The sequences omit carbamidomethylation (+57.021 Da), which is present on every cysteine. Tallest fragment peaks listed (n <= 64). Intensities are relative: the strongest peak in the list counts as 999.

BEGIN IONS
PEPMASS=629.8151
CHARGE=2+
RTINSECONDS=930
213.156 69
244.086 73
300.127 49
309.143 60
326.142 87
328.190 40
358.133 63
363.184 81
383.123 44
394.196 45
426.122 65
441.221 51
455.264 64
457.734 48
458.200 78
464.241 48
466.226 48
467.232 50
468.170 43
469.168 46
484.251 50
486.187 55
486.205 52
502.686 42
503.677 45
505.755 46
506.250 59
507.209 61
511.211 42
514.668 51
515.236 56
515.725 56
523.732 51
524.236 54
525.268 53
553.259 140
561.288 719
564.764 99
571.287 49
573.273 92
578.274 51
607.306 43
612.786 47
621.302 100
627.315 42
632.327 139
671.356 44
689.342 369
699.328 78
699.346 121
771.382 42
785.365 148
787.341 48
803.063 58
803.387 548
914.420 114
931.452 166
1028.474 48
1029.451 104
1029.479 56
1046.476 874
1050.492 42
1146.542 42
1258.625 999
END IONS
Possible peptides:
1. LVDQNGAPTSEK	0.99
PTMs: none
Theoretical neutral mass: 1257.6201 Da
Error: -3.5 ppm
Intensity explained: 72%
Cleavages seen: 9 of 11
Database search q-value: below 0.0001
Species: Caulobacter vibrioides
Neutral mass: 1257.616 Da
Specificity: one end was not made by the enzyme
Residues the ladder does not order: S10-K12
Assignments: precursor at 1258.625; y10 at 1046.476; y5 at 561.288; y8 at 803.387; y7 at 689.342; y9 at 931.452; y8-H2O at 785.365; b5-NH3 at 553.259; y6 at 632.327; y9-NH3 at 914.420; y10-NH3 at 1029.451; precursor-NH3²⁺ at 621.302; y11-NH3²⁺ at 564.764; y11²⁺ at 573.273; y3 at 363.184; b2 at 213.156; DQN internal at 358.133; y10-NH3²⁺ at 515.236; y10-H2O 13C at 1029.479; y10²⁺ 13C at 524.236; y10²⁺ at 523.732; QNG internal at 300.127; y4 at 464.241; y9²⁺ at 466.226; y10-H2O at 1028.474; b6 at 627.315; b3 at 328.190

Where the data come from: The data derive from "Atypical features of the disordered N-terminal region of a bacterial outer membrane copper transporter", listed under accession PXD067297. The sample comes from Caulobacter vibrioides NA1000. The sample: strain: NA1000; medium: PYE. Proteolytic enzyme: trypsin. MS instrument: timsTOF Pro.